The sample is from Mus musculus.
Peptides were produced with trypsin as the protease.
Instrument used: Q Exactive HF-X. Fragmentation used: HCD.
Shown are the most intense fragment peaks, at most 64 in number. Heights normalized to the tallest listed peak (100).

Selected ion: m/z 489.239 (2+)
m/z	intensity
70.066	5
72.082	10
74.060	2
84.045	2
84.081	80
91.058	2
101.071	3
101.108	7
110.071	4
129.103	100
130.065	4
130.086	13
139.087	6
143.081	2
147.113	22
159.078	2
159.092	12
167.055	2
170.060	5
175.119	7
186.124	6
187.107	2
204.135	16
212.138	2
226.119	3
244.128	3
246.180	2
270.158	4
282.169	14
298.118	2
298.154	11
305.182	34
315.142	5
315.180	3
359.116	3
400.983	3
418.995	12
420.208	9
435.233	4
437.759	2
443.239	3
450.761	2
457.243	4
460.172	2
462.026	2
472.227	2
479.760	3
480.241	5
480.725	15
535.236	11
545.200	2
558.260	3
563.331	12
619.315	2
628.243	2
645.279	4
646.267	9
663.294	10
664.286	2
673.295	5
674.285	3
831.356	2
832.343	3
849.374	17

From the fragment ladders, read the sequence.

The neutral mass is 976.463 Da for the 2+ precursor at m/z 489.239.

y series (read from the C-terminus; start 19.018, water plus a proton):
y1 147.113: +128.095 = K
y2 204.135: +57.022 = G
y3 305.182: +101.047 = T
y4 420.208: +115.026 = D
y5 535.236: +115.028 = D
y6 663.294: +128.058 = Q
y7 849.374: +186.080 = W
Subtract the last y ion from the whole peptide (MH+): 128.10 = K

Series: b; read from: N-terminus; start: a proton (1.007):
b2 315.180: +314.173 = perhaps K + W (order unknown)
b3 443.239: +128.059 = Q
b4 558.260: +115.021 = D
b5 673.295: +115.035 = D
b7 831.356: +158.061 = perhaps A + S, or G + T (order unknown)
Subtract the last b ion from the whole peptide (MH+, less water): 128.10 = K

Spectrum assigned to KWQDDTGK (calc. 976.461 Da).

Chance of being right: 99%
Ions assigned:
- 74.060: imm(T)
- 84.045: imm(Q-NH3)
- 84.081: imm(K-NH3)
- 101.071: imm(Q)
- 101.108: a(1)
- 129.103: y(1)-H2O
- 130.086: y(1)-NH3
- 147.113: y(1)
- 159.092: imm(W)
- 186.124: y(2)-H2O
- 187.107: y(2)-NH3
- 204.135: y(2)
- 298.154: b(2)-NH3
- 305.182: y(3)
- 315.180: b(2)
- 420.208: y(4)
- 443.239: b(3)
- 480.725: prec-NH3^2+
- 535.236: y(5)
- 545.200: int(WQDD)
- 558.260: b(4)
- 645.279: y(6)-H2O
- 646.267: y(6)-NH3
- 663.294: y(6)
- 673.295: b(5)
- 831.356: b(7)
- 832.343: y(7)-NH3
- 849.374: y(7)